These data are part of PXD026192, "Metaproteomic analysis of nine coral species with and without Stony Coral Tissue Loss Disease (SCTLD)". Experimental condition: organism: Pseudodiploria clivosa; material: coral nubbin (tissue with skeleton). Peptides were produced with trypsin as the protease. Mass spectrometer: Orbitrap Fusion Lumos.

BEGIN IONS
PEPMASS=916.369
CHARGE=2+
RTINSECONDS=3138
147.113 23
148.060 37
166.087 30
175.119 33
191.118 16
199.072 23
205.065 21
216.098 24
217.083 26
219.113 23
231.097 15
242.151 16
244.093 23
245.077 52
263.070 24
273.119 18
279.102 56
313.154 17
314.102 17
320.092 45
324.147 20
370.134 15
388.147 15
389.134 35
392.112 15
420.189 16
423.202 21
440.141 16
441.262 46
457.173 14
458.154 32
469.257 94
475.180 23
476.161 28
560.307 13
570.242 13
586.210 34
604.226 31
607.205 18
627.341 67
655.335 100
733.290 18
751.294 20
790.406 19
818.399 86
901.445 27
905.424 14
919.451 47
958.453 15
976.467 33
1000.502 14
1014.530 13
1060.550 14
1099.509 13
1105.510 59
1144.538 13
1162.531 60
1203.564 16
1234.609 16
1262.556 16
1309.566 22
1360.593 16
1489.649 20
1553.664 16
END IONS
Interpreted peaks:
  148.06 y1+
  279.10 y2+
  219.11 b2+
  469.26 b4+
  655.34 b5+
  818.40 b6+
  919.45 b7+
  976.47 b8+
  1105.51 b9+
  1162.53 b10+
  1309.57 b11+
  958.45 b8-H2O+
  1360.59 b12-CH4SO+
  1489.65 b13-CH4SO+
  191.12 a2+
  441.26 a4+
  627.34 a5+
  790.41 a6+
  244.09 GEG internal
  320.09 GM(ox)D internal
  392.11 M(ox)DE internal
First choice: AFLHWYTGEGM(ox)DEME [high]
Formula: C81H110N18O27S2
Calculated monoisotopic mass: 1830.7229 Da
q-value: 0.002
Precursor neutral mass: 1830.723 Da
Specificity: one end was not made by the enzyme